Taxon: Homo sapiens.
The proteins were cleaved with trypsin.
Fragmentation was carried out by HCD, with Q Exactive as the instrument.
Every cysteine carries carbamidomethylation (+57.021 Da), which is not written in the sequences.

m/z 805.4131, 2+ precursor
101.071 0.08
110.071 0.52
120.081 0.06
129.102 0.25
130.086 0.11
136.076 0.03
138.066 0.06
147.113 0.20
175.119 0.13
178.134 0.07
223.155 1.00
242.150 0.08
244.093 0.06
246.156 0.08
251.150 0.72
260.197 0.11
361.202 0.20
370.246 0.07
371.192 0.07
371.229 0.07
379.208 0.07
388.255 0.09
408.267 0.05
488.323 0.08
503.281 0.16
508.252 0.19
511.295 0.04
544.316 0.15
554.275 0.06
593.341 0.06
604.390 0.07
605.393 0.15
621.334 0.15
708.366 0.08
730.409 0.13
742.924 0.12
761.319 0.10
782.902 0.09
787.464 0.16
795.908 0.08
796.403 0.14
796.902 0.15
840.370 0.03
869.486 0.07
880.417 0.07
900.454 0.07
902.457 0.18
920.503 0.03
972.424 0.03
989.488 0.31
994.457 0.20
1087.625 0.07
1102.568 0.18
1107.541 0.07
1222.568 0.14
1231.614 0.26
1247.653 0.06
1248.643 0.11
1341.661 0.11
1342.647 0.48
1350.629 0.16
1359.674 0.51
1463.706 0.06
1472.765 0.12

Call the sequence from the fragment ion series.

The precursor appears at m/z 805.4131 with charge 2+; its neutral mass is 1608.812 Da.

y series read C-terminus first; origin at water plus a proton (19.018):
y1 147.113: +128.095 = K
y2 260.197: +113.084 = L/I
y3 388.255: +128.058 = Q
y4 503.281: +115.026 = D
y6 730.409: +227.128 = a gap consistent with A + R, or L/I + N, or Q + V
y8 902.457: +172.048 = a gap consistent with D + G
y9 989.488: +87.031 = S
y10 1102.568: +113.080 = L/I
y11 1231.614: +129.046 = E
y12 1359.674: +128.060 = Q
y13 1472.765: +113.091 = L/I
The last y ion falls 137.05 short of MH+, which corresponds to H

b series, reading in from the N-terminus, initial value a proton (1.007):
b2 251.150: +250.143 = a gap consistent with H + L/I
b3 379.208: +128.058 = Q
b4 508.252: +129.044 = E
b5 621.334: +113.082 = L/I
b6 708.366: +87.032 = S
b8 880.417: +172.051 = a gap consistent with D + G
b9 994.457: +114.040 = N
b10 1107.541: +113.084 = L/I
b11 1222.568: +115.027 = D
b12 1350.629: +128.061 = Q
b13 1463.706: +113.077 = L/I
Taking water and the last b ion from MH+ leaves 128.10 = K

These steps get as far as HLQELS[gap 172.051]NLDQLK, leaving the gaps open. L stands for leucine or isoleucine, which have the same mass.

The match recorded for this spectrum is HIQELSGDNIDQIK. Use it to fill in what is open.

GD accounts for the 172.051 gap (calc. 172.048).
Whole peptide: calculated 1608.811 Da, measured 1608.812.

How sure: high, 99%
Ion assignments: 147.113 y1, 260.197 y2, 388.255 y3, 503.281 y4, 730.409 y6, 902.457 y8, 989.488 y9, 1102.568 y10, 1231.614 y11, 1359.674 y12, 1472.765 y13, 251.150 b2, 379.208 b3, 508.252 b4, 621.334 b5, 708.366 b6, 880.417 b8, 994.457 b9, 1107.541 b10, 554.275 b10^2+, 1222.568 b11, 1350.629 b12, 1463.706 b13, 129.102 y1-H2O, 130.086 y1-NH3, 370.246 y3-H2O, 371.229 y3-NH3, 1341.661 y12-H2O, 1342.647 y12-NH3, 361.202 b3-H2O, 223.155 a2, 593.341 a5, 796.403 precursor-H2O^2+, 796.902 precursor-NH3^2+, 242.150 IQ internal, 244.093 DQ internal, 371.192 IQE internal, 101.071 Imm-Q, 110.071 Imm-H